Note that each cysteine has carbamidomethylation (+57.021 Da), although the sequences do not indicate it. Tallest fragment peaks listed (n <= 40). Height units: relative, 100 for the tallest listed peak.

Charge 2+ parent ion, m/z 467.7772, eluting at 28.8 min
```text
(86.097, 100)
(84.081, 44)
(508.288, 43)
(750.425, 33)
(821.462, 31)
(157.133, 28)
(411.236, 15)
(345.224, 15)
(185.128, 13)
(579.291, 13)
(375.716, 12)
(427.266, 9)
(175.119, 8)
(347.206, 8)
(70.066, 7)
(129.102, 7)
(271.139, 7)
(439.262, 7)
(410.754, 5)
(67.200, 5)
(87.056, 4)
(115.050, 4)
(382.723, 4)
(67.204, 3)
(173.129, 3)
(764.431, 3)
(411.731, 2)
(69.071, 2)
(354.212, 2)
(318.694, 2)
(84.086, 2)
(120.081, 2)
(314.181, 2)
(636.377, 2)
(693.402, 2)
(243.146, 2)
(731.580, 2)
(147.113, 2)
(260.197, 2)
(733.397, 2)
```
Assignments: 175.119 [y1+]; 345.224 [y3+]; 508.288 [y4+]; 750.425 [y5+]; 375.716 [y5++]; 821.462 [y6+]; 411.236 [y6++]; 185.128 [b2+]; 427.266 [b3+]; 733.397 [y5-NH3+]; 157.133 [a2+]; 314.181 [internal AK[GG]]; 86.097 [imm(L/I)]
Call: IAK[GG]YGIR
How sure: 99%
Bonds covered: 5 of 6
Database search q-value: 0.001
Source protein: Ribonucleoside-diphosphate reductase large subunit (Rrm1, P07742)
Position in protein: 588-594
Observed mass: 933.540 Da
Order taken from the database: G5-I6

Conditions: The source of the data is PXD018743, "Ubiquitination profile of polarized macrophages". organism=Mus musculus. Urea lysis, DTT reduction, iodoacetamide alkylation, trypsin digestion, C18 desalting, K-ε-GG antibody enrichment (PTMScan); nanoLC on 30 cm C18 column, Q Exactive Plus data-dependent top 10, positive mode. The peptides come from proteins digested with trypsin. Method used for fragmentation: HCD.